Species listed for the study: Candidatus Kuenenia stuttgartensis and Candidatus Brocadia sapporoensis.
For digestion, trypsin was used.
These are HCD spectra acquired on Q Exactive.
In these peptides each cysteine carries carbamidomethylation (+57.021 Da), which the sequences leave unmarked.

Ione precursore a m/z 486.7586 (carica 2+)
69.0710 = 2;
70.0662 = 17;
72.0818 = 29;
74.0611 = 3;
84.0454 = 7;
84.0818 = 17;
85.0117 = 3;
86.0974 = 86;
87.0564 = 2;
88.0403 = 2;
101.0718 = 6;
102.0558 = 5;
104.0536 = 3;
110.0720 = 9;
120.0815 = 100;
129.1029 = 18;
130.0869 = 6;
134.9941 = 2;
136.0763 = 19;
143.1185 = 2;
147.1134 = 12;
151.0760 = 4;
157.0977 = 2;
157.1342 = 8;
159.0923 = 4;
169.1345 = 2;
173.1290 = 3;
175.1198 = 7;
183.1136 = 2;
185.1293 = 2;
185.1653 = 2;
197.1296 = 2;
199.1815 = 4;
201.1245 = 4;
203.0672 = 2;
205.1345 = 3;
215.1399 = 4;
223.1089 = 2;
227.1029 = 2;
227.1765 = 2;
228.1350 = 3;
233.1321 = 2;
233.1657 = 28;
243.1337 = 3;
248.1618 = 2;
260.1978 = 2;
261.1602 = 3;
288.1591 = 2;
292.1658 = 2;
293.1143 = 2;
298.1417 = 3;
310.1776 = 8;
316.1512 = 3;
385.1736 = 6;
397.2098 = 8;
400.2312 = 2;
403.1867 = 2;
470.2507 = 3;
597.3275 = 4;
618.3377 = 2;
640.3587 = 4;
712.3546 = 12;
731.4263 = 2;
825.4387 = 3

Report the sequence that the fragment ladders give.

Since the precursor at m/z 486.7586 has charge 2+, its neutral mass is 971.503 Da.

Reading from the C-terminal end, the y series starts at water plus a proton (19.018):
y1 147.1134: +128.0956 = K
y2 310.1776: +163.0642 = Y
y3 397.2098: +87.0322 = S
y5 597.3275: +200.1177 = a gap, perhaps L/I + S, or T + V
y6 712.3546: +115.0271 = D
y7 825.4387: +113.0841 = L/I
Gap between the last y ion and the whole peptide (MH+): 147.07 = F

Reading, N- to C-terminus: FLD[200.1177 Da]SYK (unresolved stretches are given as masses). Mass does not tell L from I, so L stands for either.

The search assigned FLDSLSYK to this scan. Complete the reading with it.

200.1177 Da is SL, whose residues add up to 200.116.
Peptide mass: 971.496 Da (calculated).

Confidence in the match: very high
Assigned peaks: 84.08 (Imm-K-NH3), 86.10 (Imm-L/I), 88.04 (Imm-D), 120.08 (Imm-F), 129.10 (y1-H2O), 130.09 (y1-NH3), 136.08 (Imm-Y), 147.11 (y1), 173.13 (int(SL-CO)), 183.11 (int(SL-H2O)), 201.12 (int(SL)), 203.07 (int(DS)), 233.17 (a2), 261.16 (b2), 288.16 (int(SLS)), 292.17 (y2-H2O), 298.14 (int(LDS-H2O)), 310.18 (y2), 316.15 (int(LDS)), 397.21 (y3), 403.19 (int(DSLS)), 597.33 (y5), 712.35 (y6), 825.44 (y7)